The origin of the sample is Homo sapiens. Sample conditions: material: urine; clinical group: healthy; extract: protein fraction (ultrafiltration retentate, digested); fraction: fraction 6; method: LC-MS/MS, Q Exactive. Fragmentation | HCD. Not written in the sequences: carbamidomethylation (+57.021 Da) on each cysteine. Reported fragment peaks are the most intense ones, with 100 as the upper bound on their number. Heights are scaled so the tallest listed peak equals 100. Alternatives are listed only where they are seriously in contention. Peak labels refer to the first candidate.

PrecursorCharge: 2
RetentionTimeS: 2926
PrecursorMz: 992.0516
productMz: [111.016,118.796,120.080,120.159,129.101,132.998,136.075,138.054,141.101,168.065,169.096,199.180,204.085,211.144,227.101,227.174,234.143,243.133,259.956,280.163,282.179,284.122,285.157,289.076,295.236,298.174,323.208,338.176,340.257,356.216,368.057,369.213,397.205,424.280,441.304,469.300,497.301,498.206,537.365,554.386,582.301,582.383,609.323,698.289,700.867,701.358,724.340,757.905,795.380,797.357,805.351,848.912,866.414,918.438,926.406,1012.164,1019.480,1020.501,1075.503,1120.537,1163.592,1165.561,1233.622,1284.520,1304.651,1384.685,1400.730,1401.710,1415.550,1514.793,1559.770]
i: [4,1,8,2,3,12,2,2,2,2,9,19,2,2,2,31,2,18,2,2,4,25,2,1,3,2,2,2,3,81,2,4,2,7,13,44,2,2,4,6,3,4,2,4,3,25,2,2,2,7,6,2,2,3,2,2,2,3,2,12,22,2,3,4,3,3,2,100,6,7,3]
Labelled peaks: 338.176 [y2+]; 805.351 [y6+]; 918.438 [y7+]; 1019.480 [y8+]; 1120.537 [y9+]; 1233.622 [y10+]; 1304.651 [y11+]; 1401.710 [y12+]; 701.358 [y12++]; 1514.793 [y13+]; 757.905 [y13++]; 227.174 [b2+]; 356.216 [b3+]; 469.300 [b4+]; 582.383 [b5+]; 1384.685 [y12-NH3+]; 199.180 [a2+]; 441.304 [a4+]; 554.386 [a5+]; 141.101 [int. PA-CO]; 169.096 [int. PA]; 211.144 [int. LP]; 243.133 [int. LE]; 282.179 [int. LPA]; 136.075 [Imm-Y]
Interpretation: ILELLPALTTLTNHN(+0.98)RY
Confidence: 50%
Alternatives: ILELLPALTTLTN(+0.98)HNRY (prob. 50%)
Protein match: Fibrillin-1 (FBN1, P35555) | Observed mass: 1982.089 Da